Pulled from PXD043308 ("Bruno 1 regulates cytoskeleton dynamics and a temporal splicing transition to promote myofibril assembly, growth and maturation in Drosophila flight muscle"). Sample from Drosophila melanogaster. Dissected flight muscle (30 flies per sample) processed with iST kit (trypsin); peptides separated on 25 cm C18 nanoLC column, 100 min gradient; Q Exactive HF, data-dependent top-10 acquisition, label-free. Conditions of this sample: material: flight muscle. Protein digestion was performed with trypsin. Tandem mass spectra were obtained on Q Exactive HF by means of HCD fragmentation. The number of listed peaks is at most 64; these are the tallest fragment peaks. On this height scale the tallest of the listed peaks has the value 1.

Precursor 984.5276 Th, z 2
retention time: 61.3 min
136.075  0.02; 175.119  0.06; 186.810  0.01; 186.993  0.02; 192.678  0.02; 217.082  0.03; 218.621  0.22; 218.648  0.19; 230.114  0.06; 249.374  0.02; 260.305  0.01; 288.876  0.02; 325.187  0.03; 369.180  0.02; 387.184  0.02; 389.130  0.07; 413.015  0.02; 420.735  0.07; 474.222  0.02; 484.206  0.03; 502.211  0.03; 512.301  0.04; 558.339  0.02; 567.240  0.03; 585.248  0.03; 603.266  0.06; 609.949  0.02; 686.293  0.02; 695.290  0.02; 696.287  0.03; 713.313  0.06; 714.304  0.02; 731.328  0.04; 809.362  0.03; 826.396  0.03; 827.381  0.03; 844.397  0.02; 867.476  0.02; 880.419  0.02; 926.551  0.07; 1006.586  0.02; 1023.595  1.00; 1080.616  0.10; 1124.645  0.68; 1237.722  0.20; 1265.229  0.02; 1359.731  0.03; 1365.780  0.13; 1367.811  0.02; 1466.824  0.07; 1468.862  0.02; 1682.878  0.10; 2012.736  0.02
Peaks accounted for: 175.12 -> y1; 558.34 -> y5; 926.55 -> y9; 1023.60 -> y10; 512.30 -> y10²⁺; 1124.65 -> y11; 1237.72 -> y12; 1365.78 -> y13; 1466.82 -> y14; 217.08 -> b2; 389.13 -> b4; 502.21 -> b5; 603.27 -> b6; 731.33 -> b7; 844.40 -> b8; 1006.59 -> y10-NH3; 867.48 -> y17-H2O²⁺; 484.21 -> b5-H2O; 585.25 -> b6-H2O; 713.31 -> b7-H2O; 714.30 -> b7-NH3; 826.40 -> b8-H2O; 827.38 -> b8-NH3; 474.22 -> a5; 230.11 -> int(TQ); 387.18 -> int(GDLT)
Top hit: SEGDLTQITPPSALGVQVR
Estimated probability: 0.99
PTMs: none | Formula: C84H142N24O30 | Mass error: +4.2 ppm | Share of listed intensity explained: 72% | Protein: 2-hydroxyacyl-CoA lyase (Hacl, Q7K3B7) | Residues: 489-507 | Species: Drosophila melanogaster | Precursor neutral mass: 1967.041 Da